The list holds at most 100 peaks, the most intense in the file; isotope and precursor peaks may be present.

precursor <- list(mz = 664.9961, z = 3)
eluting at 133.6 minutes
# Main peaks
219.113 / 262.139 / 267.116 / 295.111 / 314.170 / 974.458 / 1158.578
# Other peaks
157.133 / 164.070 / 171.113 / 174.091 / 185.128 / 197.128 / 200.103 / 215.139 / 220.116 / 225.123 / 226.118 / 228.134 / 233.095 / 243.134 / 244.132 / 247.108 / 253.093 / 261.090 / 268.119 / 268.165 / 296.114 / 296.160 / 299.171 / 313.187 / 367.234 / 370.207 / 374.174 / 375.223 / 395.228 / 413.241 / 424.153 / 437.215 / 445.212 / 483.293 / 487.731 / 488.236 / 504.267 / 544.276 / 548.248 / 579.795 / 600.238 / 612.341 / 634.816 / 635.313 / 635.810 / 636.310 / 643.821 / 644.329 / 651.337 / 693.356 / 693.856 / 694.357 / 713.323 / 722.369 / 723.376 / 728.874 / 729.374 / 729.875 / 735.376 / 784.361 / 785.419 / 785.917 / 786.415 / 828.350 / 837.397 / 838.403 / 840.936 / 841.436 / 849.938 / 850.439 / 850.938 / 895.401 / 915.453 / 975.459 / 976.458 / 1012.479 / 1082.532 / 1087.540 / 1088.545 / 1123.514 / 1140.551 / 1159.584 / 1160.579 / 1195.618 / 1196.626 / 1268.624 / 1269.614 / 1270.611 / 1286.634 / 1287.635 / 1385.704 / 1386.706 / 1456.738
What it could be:
1. YMELAVQALHDAFELDK: 0.99
PTMs: none; Calculated mass: 1991.9663 Da; Mass error: +0.1 ppm; Matched intensity: 90%; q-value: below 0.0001; Protein: Aspartokinase (SPO3035, Q5LP17); Location: 394-410; Species: Ruegeria pomeroyi; Neutral mass: 1991.966 Da; Residues the ladder does not order: D16-K17
Marked peaks: 219.113 = int(AF); 267.116 = a2; 295.111 = b2; 974.458 = y8; 262.139 = y2; 1158.578 = y10; 314.170 = int(ELA); 261.090 = int(ME); 215.139 = int(EL-CO); 424.153 = b3; 220.116 = int(AF) 13C; 299.171 = int(AVQ); 243.134 = int(EL); 837.397 = y7; 1087.540 = y9; 268.119 = a2 13C; 635.313 = y11-NH3^2; 375.223 = y3; 728.874 = y13^2; 975.459 = y8 13C; 1159.584 = y10 13C; 722.369 = y6; 849.938 = y15^2; 1269.614 = y11-NH3; 729.374 = y13^2 13C; 693.356 = y12^2; 850.439 = y15^2 13C; 693.856 = y12^2 13C; 1286.634 = y11; 228.134 = int(VQ); 785.419 = y14^2; 374.174 = int(MEL); 296.160 = int(ELA-H2O); 185.128 = int(LA); 487.731 = y8^2; 1088.545 = y9 13C; 635.810 = y11-NH3^2 13C; 370.207 = int(AVQA); 634.816 = y11-H2O^2; 785.917 = y14^2 13C; 1270.611 = y11-NH3 13C; 838.403 = y7 13C; 1287.635 = y11 13C; 504.267 = y4; 643.821 = y11^2; 840.936 = y15-H2O^2; 644.329 = y11^2 13C; 651.337 = y5; 253.093 = int(HD); 850.938 = y15^2 13C2; 841.436 = y15-H2O^2 13C; 445.212 = int(MELA); 786.415 = y14^2 13C2; 729.875 = y13^2 13C2; 1385.704 = y12; 1386.706 = y12 13C; 171.113 = int(AV); 200.103 = int(QA); 225.123 = int(EL-H2O); 233.095 = int(ME-CO); 915.453 = y16^2; 636.310 = y11-NH3^2 13C2; 1160.579 = y10 13C2; 413.241 = int(ELAV); 1268.624 = y11-H2O; 296.114 = b2 13C; 544.276 = y9^2; 437.215 = int(ALHD); 694.357 = y12^2 13C2; 723.376 = y6 13C; 244.132 = y2-H2O; 1456.738 = y13; 488.236 = y8^2 13C; 579.795 = y10^2; 157.133 = int(LA-CO); 976.458 = y8 13C2; 313.187 = int(QAL)

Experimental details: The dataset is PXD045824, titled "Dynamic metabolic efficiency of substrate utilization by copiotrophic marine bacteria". The study covers Alteromonas macleodii and Ruegeria pomeroyi DSS-3. The sample: strain: DSS-3; material: cells; medium: acetate. Digested with trypsin. The instrument in this experiment was Orbitrap Fusion.